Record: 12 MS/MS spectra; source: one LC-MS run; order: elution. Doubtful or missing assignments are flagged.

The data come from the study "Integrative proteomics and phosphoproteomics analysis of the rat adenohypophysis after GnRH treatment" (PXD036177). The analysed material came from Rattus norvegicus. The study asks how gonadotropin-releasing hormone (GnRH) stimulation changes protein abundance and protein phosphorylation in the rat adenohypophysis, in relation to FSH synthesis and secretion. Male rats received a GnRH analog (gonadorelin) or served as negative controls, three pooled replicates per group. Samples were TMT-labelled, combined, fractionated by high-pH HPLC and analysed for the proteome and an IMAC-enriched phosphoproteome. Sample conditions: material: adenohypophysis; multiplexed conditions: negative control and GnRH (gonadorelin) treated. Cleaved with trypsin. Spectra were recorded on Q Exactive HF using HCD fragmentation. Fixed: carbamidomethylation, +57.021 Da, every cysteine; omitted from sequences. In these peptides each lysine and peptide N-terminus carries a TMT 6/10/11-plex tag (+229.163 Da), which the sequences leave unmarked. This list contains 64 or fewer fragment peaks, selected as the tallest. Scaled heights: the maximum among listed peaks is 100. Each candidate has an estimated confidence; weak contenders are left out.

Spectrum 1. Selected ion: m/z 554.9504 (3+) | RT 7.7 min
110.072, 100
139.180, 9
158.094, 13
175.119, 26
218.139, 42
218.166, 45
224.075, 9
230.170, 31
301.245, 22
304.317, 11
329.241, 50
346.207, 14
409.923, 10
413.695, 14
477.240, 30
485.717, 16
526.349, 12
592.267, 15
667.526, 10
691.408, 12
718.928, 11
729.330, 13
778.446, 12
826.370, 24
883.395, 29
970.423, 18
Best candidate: VPQHSGPHDTSGGR via the M+2 peak (prob. 0.90)
Elemental formula: C66[13C]4H110N23[15N]O23
Assignments: {"H immonium": 110.072, "y1-NH3": 158.094, "y1": 175.119, "whole tag": 230.170, "a1": 301.245, "b1": 329.241, "b4 2+": 346.207, "y8 2+": 413.695, "y5": 477.240, "y10 2+": 485.717, "a3": 526.349, "y6": 592.267, "b4": 691.408, "y7": 729.330, "b5": 778.446, "y8": 826.370, "y9": 883.395, "y10": 970.423}

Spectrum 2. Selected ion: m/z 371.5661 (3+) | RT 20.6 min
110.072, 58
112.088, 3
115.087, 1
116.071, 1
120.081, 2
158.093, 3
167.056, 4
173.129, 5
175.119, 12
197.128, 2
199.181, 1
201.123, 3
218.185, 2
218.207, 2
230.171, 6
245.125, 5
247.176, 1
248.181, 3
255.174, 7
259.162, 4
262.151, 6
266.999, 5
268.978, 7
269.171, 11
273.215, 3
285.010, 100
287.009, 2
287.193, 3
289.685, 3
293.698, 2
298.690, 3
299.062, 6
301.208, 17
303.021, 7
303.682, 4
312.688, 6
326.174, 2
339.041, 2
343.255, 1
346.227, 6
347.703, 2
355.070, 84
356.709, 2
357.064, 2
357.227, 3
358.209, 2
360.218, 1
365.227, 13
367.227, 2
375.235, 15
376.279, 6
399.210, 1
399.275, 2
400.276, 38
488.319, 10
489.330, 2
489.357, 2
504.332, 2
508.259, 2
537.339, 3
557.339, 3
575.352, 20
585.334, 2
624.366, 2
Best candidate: AVHSLLSR via the M+1 peak (prob. 0.99)
Elemental formula: C46[13C]4H87N14[15N]O13
Assignments: {"H immonium": 110.072, "R-NH3 immonium": 112.088, "y1-NH3": 158.093, "internal-SL-CO": 173.129, "y1": 175.119, "internal-SL": 201.123, "whole tag": 230.171, "y2-NH3": 245.125, "y2": 262.151, "b3 2+": 269.171, "a1": 273.215, "b1": 301.208, "b4-H2O 2+": 303.682, "b4 2+": 312.688, "y6-H2O 2+": 347.703, "y6 2+": 356.709, "y3-H2O": 357.227, "y3-NH3": 358.209, "prec-H2O 3+": 365.227, "y3": 375.235, "b2": 400.276, "y4": 488.319, "b3": 537.339, "y5-H2O": 557.339, "y5": 575.352, "b4": 624.366}

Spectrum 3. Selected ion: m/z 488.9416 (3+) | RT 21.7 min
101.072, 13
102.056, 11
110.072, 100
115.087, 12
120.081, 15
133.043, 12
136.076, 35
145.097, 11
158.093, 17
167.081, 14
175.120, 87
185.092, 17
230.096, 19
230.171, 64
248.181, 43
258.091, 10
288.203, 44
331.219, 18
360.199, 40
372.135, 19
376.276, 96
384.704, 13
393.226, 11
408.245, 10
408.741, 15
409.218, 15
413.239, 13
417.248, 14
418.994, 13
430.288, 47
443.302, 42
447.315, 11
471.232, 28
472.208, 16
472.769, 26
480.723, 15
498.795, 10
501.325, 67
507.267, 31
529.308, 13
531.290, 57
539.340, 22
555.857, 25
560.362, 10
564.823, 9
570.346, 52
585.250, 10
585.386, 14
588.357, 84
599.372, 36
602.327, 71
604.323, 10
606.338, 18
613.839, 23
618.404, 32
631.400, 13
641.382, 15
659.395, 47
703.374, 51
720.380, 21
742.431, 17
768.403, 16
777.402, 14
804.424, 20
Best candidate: TVASATTANEIR via the M+2 peak (prob. 0.99)
Elemental formula: C58[13C]4H108N17[15N]O22
Assignments: {"E immonium": 102.056, "y1-NH3": 158.093, "y1": 175.120, "whole tag": 230.171, "y2": 288.203, "b1": 331.219, "y3": 417.248, "b2": 430.288, "b3": 501.325, "y4": 531.290, "a4": 560.362, "b4-H2O": 570.346, "b4": 588.357, "y5": 602.327, "a5": 631.400, "b5-H2O": 641.382, "b5": 659.395, "y6": 703.374, "b6-H2O": 742.431, "y7": 804.424}

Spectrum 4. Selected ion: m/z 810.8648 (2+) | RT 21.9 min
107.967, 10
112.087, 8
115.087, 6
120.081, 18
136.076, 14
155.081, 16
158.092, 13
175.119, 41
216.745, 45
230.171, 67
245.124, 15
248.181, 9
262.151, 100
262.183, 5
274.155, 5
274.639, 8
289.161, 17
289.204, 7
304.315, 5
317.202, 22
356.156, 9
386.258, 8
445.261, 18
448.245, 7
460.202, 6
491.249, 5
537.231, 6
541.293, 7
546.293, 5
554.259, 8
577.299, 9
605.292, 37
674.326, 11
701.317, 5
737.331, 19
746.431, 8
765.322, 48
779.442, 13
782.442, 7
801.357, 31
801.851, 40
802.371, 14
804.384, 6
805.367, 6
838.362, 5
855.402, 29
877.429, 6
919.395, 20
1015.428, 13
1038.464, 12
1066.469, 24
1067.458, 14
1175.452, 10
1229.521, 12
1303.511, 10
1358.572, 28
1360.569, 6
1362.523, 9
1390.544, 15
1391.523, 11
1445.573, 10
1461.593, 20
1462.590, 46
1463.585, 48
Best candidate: SQCCPGFYESR via the M+1 peak (prob. 0.99)
Elemental formula: C65[13C]4H103N18[15N]O22S2
Assignments: {"R-NH3 immonium": 112.087, "F immonium": 120.081, "Y immonium": 136.076, "internal-PG": 155.081, "y1-NH3": 158.092, "y1": 175.119, "whole tag": 230.171, "y2-NH3": 245.124, "y2": 262.151, "a1": 289.204, "b1": 317.202, "b2": 445.261, "y4-NH3": 537.231, "y4": 554.259, "a3": 577.299, "b3": 605.292, "y5": 701.317, "a4": 737.331, "b4": 765.322, "prec-H2O 2+": 801.357, "prec-NH3 2+": 801.851, "y7-NH3": 838.362, "y7": 855.402, "b6": 919.395, "y8": 1015.428, "a7": 1038.464, "b7": 1066.469, "y9": 1175.452, "b8": 1229.521, "y10": 1303.511, "b9": 1358.572}

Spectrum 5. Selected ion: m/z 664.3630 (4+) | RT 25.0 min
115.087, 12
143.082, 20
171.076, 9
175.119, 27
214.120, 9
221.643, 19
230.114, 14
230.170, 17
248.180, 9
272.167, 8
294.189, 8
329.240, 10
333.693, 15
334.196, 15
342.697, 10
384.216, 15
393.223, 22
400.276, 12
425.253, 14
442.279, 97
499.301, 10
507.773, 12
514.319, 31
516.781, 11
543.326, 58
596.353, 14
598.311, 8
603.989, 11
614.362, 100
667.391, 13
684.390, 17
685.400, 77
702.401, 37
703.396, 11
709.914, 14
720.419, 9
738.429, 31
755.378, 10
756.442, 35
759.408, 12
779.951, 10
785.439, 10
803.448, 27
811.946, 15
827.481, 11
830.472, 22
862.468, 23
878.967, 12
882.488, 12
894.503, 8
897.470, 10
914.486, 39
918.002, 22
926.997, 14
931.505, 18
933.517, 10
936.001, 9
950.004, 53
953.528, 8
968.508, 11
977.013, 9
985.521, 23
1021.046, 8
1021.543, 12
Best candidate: VANTSTQTMGPR[+14.0157]PAAAATAATPAVR (prob. 0.70) or VANTSTQTMGPR[+14.0157]PAAATAAATPAVR (prob. 0.05) or anything else (prob. 0.25)
The peaks leave doubt about the order of one residue pair.
Assignments (best match): {"internal-AA-CO": 115.087, "internal-AA": 143.082, "y1": 175.119, "internal-AAA": 214.120, "y4 2+": 221.643, "internal-TQ": 230.114, "whole tag": 230.170, "y5 2+": 272.167, "b1": 329.240, "y7-H2O 2+": 334.196, "b2": 400.276, "y4-NH3": 425.253, "y4": 442.279, "b3": 514.319, "y5": 543.326, "y6-H2O": 596.353, "y6": 614.362, "y7-H2O": 667.391, "b5-H2O": 684.390, "y7": 685.400, "b5": 702.401, "b6-H2O": 785.439, "b6": 803.448, "y17 2+": 811.946, "y18 2+": 862.468, "b7-NH3": 914.486, "b7": 931.505, "y20-NH3 2+": 968.508, "y20 2+": 977.013, "b18 2+": 985.521, "b19 2+": 1021.046, "b19 2+ 13C": 1021.543}

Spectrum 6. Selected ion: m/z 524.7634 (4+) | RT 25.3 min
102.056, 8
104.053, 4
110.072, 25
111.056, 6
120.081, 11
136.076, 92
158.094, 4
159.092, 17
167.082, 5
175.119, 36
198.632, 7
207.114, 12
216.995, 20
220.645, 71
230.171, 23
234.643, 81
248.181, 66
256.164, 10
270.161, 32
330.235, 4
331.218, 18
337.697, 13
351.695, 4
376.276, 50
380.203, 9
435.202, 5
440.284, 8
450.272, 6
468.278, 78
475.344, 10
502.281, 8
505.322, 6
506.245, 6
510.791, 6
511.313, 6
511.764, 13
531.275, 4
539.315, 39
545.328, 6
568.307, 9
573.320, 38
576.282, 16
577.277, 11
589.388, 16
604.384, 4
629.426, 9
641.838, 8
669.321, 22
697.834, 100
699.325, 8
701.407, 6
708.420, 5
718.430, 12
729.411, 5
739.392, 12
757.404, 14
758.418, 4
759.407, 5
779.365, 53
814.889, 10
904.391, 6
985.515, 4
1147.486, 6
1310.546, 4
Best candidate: THAYGWESEAAMERAR via the M+2 peak (prob. 0.25) or anything else (prob. 0.75)
Assignments: {"E immonium": 102.056, "M immonium": 104.053, "H immonium": 110.072, "Y immonium": 136.076, "y1-NH3": 158.094, "W immonium": 159.092, "y1": 175.119, "whole tag": 230.171, "b2 2+": 234.643, "b3 2+": 270.161, "b1": 331.218, "b4 2+": 351.695, "b5 2+": 380.203, "a2": 440.284, "b2-H2O": 450.272, "b2": 468.278, "b3": 539.315, "b5": 759.407}

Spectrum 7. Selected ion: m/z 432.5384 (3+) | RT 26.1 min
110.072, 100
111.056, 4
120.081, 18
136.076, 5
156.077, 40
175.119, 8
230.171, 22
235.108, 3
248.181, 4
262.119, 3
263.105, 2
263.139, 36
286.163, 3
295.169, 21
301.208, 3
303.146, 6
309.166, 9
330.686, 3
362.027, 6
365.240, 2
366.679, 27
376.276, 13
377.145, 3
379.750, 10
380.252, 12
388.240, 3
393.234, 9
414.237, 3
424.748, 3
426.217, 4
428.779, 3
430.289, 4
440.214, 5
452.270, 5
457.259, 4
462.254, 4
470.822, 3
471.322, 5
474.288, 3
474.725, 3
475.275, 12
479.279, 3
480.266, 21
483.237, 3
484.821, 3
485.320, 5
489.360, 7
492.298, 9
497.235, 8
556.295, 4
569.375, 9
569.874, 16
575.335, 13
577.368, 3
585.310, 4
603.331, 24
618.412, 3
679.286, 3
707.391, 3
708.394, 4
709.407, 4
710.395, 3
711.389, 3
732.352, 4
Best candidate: YSHDFNFH (prob. 0.99)
Elemental formula: C58[13C]4H79N14[15N]O16; Precursor mass error: -0.0 ppm
Assignments: {"H immonium": 110.072, "F immonium": 120.081, "Y immonium": 136.076, "y1": 156.077, "whole tag": 230.171, "internal-DF-CO": 235.108, "internal-FN": 262.119, "internal-DF": 263.105, "y2": 303.146, "b3 2+": 309.166, "a1": 365.240, "b4 2+": 366.679, "internal-DFN": 377.145, "b1": 393.234, "b5 2+": 440.214, "a2": 452.270, "b2-H2O": 462.254, "b2": 480.266, "b6 2+": 497.235, "y5": 679.286, "b4": 732.352}

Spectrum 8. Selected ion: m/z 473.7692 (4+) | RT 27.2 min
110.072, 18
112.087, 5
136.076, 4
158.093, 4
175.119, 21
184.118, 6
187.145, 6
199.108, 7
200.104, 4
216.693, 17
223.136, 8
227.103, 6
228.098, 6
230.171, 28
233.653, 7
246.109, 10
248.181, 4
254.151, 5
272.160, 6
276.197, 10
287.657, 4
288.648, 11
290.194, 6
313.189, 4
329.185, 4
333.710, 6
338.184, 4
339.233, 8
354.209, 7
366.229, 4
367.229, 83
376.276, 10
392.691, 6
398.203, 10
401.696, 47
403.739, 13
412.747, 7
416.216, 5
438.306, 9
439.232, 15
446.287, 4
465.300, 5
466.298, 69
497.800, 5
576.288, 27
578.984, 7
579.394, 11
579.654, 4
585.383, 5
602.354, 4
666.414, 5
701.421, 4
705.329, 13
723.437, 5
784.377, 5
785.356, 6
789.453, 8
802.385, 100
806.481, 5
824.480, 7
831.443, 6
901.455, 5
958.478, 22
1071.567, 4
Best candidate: ILEMDKEENRR via the M+1 peak (prob. 0.60) or anything else (prob. 0.40)
Assignments: {"R-NH3 immonium": 112.087, "y1-NH3": 158.093, "y1": 175.119, "y3 2+": 223.136, "whole tag": 230.171, "y4 2+": 287.657, "y6 3+": 354.209, "b3": 585.383, "b5": 831.443}

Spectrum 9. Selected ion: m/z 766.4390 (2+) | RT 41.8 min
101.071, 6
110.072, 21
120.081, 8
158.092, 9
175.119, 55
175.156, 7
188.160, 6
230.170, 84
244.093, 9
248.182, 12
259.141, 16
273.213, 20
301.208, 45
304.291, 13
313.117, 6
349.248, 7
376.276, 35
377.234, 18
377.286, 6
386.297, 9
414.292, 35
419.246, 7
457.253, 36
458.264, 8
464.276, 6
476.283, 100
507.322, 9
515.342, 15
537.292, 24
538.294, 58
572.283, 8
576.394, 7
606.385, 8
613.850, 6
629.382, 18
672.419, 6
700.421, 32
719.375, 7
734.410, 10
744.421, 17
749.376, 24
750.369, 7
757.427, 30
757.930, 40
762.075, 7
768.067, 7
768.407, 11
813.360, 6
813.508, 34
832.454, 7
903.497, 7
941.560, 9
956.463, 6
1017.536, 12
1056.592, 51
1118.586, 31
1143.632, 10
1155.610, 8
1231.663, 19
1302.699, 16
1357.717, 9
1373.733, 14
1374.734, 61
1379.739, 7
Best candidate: ALTNAIQDSLTR (prob. 0.99)
Elemental formula: C62[13C]4H115N18[15N]O22; Precursor mass error: +4.3 ppm
Assignments: {"Q immonium": 101.071, "y1-NH3": 158.092, "y1": 175.119, "whole tag": 230.170, "internal-QD": 244.093, "y2-NH3": 259.141, "a1": 273.213, "b1": 301.208, "a2": 386.297, "b2": 414.292, "y4": 476.283, "b3": 515.342, "b4": 629.382, "b5": 700.421, "y6": 719.375, "prec-H2O 2+": 757.427, "prec-NH3 2+": 757.930, "b6": 813.508, "y7": 832.454, "y8": 903.497, "b7": 941.560, "y9": 1017.536, "b8": 1056.592, "y10": 1118.586, "b9": 1143.632, "y11": 1231.663}

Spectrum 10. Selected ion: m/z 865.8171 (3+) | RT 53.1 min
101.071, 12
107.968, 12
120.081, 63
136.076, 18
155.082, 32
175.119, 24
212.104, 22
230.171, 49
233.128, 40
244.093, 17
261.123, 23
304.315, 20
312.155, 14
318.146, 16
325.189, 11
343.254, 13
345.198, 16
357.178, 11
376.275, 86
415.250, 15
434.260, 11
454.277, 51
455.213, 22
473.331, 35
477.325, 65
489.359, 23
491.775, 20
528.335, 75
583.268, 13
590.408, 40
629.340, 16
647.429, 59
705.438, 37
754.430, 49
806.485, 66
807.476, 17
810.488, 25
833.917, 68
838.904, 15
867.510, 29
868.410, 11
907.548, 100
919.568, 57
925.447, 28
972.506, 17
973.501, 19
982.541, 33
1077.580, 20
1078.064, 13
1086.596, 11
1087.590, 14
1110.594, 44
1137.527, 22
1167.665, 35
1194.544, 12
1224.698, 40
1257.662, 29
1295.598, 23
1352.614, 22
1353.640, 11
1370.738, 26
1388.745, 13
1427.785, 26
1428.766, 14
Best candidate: ANLPELDQFLGPYPYGTLK via the M+1 peak (prob. 0.99)
Elemental formula: C117[13C]8H190N24[15N]2O33
Assignments: {"Q immonium": 101.071, "F immonium": 120.081, "Y immonium": 136.076, "internal-GP": 155.082, "whole tag": 230.171, "internal-PY-CO": 233.128, "internal-DQ": 244.093, "internal-PY": 261.123, "internal-GPY": 318.146, "internal-NLP": 325.189, "internal-LDQ": 357.178, "y1": 376.275, "b2": 415.250, "y6 2+": 454.277, "internal-PELD": 455.213, "y2": 489.359, "b3": 528.335, "internal-PELDQ": 583.268, "y3": 590.408, "y4": 647.429, "b5": 754.430, "y5": 810.488, "b6": 867.510, "y6": 907.548, "b7": 982.541, "b8": 1110.594, "y8": 1167.665, "y9": 1224.698, "b9": 1257.662, "b10": 1370.738, "b11": 1427.785}

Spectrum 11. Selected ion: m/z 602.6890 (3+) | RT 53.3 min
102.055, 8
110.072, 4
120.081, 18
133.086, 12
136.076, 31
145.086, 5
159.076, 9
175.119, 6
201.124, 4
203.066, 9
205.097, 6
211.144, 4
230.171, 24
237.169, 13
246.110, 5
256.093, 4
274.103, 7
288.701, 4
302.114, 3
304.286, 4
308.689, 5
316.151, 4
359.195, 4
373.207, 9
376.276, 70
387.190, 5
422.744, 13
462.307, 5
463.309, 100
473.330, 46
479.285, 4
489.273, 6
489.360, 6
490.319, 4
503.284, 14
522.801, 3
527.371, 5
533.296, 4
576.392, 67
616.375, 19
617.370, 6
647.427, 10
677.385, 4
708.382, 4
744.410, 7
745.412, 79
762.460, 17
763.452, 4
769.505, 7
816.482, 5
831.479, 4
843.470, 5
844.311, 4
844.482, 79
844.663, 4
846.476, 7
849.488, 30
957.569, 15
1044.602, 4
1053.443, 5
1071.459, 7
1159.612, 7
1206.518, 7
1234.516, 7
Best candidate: CIIEVLSN[+0.9840]ALSK (prob. 0.99)
Elemental formula: C74[13C]8H142N16[15N]2O24S; Precursor mass error: +4.3 ppm
Assignments: {"E immonium": 102.055, "internal-LS": 201.124, "internal-SN[+0.9840]": 203.066, "whole tag": 230.171, "internal-SN[+0.9840]A-H2O": 256.093, "internal-SN[+0.9840]A": 274.103, "y3 2+": 288.701, "internal-LSN[+0.9840]": 316.151, "y1": 376.276, "internal-LSN[+0.9840]A": 387.190, "y2": 463.309, "b2": 503.284, "y3": 576.392, "b3": 616.375, "y4": 647.427, "b4": 745.412, "y5": 762.460, "a5": 816.482, "y6-H2O": 831.479, "b5": 844.482, "y6": 849.488, "b6": 957.569, "b7": 1044.602, "b8": 1159.612}

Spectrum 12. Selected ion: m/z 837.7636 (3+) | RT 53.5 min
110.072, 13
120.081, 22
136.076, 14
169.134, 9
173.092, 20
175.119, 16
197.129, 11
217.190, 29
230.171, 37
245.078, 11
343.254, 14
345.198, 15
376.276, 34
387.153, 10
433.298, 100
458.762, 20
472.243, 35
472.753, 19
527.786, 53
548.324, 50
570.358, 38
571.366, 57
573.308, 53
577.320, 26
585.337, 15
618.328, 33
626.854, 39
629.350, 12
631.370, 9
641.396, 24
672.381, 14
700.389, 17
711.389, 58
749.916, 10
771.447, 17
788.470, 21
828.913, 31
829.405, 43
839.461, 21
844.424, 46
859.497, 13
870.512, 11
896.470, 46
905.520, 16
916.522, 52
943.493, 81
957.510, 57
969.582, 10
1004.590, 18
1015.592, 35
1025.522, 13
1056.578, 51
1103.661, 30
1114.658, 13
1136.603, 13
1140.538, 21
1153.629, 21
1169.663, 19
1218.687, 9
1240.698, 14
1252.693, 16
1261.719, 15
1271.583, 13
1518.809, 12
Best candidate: WMAPEVILAMDEGQYDGK (prob. 0.99)
Elemental formula: C107[13C]8H177N23[15N]2O33S2; Precursor mass error: +3.9 ppm
Assignments: {"Y immonium": 136.076, "whole tag": 230.171, "y1": 376.276, "y2": 433.298, "y3": 548.324, "b3": 618.328, "y4": 711.389, "b5": 844.424, "y6": 896.470, "b6": 943.493, "b7": 1056.578, "y8": 1140.538, "b8": 1169.663, "b9": 1240.698, "y9": 1271.583}